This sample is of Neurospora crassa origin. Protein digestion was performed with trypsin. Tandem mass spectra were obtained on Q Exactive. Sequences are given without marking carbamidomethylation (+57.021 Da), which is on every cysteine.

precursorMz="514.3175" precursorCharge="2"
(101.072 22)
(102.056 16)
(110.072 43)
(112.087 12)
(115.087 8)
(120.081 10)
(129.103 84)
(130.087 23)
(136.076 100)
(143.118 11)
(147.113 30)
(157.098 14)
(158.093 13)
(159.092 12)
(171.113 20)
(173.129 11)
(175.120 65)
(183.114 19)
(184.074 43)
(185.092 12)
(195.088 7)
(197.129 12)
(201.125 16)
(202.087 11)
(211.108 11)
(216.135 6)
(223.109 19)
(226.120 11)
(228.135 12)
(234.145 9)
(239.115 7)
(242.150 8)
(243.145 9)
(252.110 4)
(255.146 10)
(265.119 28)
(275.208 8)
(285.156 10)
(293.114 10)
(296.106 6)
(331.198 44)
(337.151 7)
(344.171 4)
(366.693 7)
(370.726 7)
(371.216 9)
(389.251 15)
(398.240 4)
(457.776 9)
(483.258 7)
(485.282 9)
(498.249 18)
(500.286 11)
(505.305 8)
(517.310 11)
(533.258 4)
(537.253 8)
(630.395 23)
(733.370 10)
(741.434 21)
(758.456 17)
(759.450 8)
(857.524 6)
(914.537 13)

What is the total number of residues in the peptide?
It contains 9 residues.

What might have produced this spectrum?
LGVQIQNKK - 0.99

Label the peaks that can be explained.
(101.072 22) imm. Q
(102.056 16) ?
(110.072 43) ?
(112.087 12) ?
(115.087 8) ?
(120.081 10) ?
(129.103 84) y1-H2O
(130.087 23) y1-NH3
(136.076 100) ?
(143.118 11) a2
(147.113 30) y1
(157.098 14) ?
(158.093 13) ?
(159.092 12) ?
(171.113 20) b2
(173.129 11) ?
(175.120 65) ?
(183.114 19) ?
(184.074 43) ?
(185.092 12) ?
(195.088 7) ?
(197.129 12) ?
(201.125 16) ?
(202.087 11) ?
(211.108 11) ?
(216.135 6) ?
(223.109 19) ?
(226.120 11) ?
(228.135 12) ?
(234.145 9) ?
(239.115 7) ?
(242.150 8) ?
(243.145 9) ?
(252.110 4) ?
(255.146 10) ?
(265.119 28) ?
(275.208 8) y2
(285.156 10) int GVQ
(293.114 10) ?
(296.106 6) ?
(331.198 44) ?
(337.151 7) ?
(344.171 4) ?
(366.693 7) ?
(370.726 7) ?
(371.216 9) y6-NH3^2
(389.251 15) y3
(398.240 4) b4
(457.776 9) y8^2
(483.258 7) ?
(485.282 9) ?
(498.249 18) ?
(500.286 11) y4-NH3
(505.305 8) ?
(517.310 11) y4
(533.258 4) ?
(537.253 8) ?
(630.395 23) y5
(733.370 10) ?
(741.434 21) ?
(758.456 17) y6
(759.450 8) ?
(857.524 6) y7
(914.537 13) y8

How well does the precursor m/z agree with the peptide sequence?
We calculate m/z 514.3166, so the error is +1.8 ppm.